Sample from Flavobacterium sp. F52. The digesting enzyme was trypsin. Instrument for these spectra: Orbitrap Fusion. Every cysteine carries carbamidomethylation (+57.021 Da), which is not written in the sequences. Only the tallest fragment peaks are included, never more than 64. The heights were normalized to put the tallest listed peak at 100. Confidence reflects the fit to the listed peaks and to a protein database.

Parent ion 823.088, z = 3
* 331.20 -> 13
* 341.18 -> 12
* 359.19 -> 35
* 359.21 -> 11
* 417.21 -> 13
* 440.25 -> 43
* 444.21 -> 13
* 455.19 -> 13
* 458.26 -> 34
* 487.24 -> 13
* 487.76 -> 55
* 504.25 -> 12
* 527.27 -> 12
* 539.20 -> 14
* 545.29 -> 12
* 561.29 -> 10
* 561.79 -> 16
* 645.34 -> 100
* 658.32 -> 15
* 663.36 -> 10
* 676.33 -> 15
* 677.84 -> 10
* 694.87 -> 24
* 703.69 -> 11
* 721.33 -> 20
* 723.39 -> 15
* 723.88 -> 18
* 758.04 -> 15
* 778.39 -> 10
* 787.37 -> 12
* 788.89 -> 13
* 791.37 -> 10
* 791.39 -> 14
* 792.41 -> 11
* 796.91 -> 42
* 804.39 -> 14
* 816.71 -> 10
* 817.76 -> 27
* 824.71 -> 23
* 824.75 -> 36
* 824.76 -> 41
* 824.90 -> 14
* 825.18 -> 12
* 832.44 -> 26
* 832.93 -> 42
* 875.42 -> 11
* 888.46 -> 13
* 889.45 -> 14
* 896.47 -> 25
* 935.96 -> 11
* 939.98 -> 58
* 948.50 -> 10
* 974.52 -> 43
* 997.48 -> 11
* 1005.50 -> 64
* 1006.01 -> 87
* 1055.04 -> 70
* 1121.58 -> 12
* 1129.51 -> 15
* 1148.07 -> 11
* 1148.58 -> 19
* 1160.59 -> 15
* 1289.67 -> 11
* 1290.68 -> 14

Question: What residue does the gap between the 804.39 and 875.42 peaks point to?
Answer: Subtraction gives 71.03, which matches the residue mass of alanine (A) (71.04).

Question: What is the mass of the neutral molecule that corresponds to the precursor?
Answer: 2466.242 Da, i.e. (m/z − 1.00728) × 3.

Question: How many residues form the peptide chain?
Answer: Residue count: 23.

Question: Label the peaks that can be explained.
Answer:
* 663.36 = y5
* 778.39 = y6
* 974.52 = y8
* 487.76 = y8++
* 1121.58 = y9
* 561.29 = y9++
* 1289.67 = y11
* 645.34 = y11++
* 694.87 = y12++
* 723.39 = y13++
* 796.91 = y14++
* 832.44 = y15++
* 896.47 = y16++
* 939.98 = y17++
* 1005.50 = y18++
* 1055.04 = y19++
* 1148.07 = y21++
* 359.19 = b4
* 458.26 = b5
* 676.33 = b7
* 804.39 = b8
* 875.42 = b9
* 545.29 = y4-NH3
* 341.18 = b4-H2O
* 440.25 = b5-H2O
* 658.32 = b7-H2O
* 787.37 = b8-NH3
* 1160.59 = b12-H2O
* 331.20 = a4
* 417.21 = int. SVVM
* 723.88 = y13++ isotope
* 832.93 = y15++ isotope
* 1006.01 = y18++ isotope
* 1290.68 = y11 isotope

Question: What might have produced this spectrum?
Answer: TASVVMSQAFGVPAFPVDTHIHR, probability 0.99

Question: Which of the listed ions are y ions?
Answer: y5, y6, y8, y9, y11, y12, y13, y14, y15, y16, y17, y18, y19 and y21.

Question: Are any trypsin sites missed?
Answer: It has none.

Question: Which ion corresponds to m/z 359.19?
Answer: The m/z 359.19 peak is b4, meaning the first 4 residues (TASV), charge 1+.